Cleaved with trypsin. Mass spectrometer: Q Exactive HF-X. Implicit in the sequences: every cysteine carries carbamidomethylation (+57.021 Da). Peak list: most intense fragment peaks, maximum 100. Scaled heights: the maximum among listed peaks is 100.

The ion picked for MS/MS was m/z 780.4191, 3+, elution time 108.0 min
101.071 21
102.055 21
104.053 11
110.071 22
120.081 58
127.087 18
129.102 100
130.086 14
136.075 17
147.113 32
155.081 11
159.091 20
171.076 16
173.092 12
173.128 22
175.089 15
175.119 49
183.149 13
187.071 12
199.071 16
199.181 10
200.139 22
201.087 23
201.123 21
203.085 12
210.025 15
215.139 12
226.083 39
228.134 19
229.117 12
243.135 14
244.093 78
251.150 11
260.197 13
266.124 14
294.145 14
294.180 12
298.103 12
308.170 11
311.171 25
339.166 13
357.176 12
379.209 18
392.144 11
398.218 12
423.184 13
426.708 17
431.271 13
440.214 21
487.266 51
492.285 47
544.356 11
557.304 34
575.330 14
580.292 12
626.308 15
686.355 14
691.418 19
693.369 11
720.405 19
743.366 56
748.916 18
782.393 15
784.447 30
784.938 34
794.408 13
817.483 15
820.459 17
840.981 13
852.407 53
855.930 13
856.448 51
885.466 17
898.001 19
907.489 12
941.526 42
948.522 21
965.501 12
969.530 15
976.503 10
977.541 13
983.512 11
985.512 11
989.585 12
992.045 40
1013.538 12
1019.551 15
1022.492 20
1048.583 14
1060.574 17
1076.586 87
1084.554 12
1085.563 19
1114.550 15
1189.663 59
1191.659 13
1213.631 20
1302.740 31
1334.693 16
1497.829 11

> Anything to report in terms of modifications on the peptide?
No, there is none to report.

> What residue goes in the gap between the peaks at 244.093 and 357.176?
That is a gap of 113.083, so it matches leucine or isoleucine (L/I) (residue mass 113.084).

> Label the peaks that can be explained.
101.071  immonium Q
102.055  a1+
110.071  immonium H
120.081  immonium F
175.119  y1+
226.083  b2-H2O+
244.093  b2+
266.124  int. AGH
308.170  int. GHL
339.166  b3-H2O+
357.176  b3+
379.209  int. IAGH
431.271  y3+
440.214  b4-H2O+
544.356  y4+
691.418  y5+
720.405  y12++
748.916  y13++
784.447  y14++
820.459  y6+
840.981  y15++
898.001  y16++
941.526  y17++
948.522  y7+
983.512  y18-NH3++
992.045  y18++
1019.551  y8+
1048.583  y19++
1076.586  y9+
1189.663  y10+
1302.740  y11+

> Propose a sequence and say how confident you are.
ENLTSNIAGHLIGAQEFIQKR, probability 0.99

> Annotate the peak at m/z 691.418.
The signal at m/z 691.418 is annotated y5+: the last 5 residues (FIQKR), charge 1+.

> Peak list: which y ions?
y1, y3, y4, y5, y6, y7, y8, y9, y10, y11, y12, y13, y14, y15, y16, y17, y18 and y19.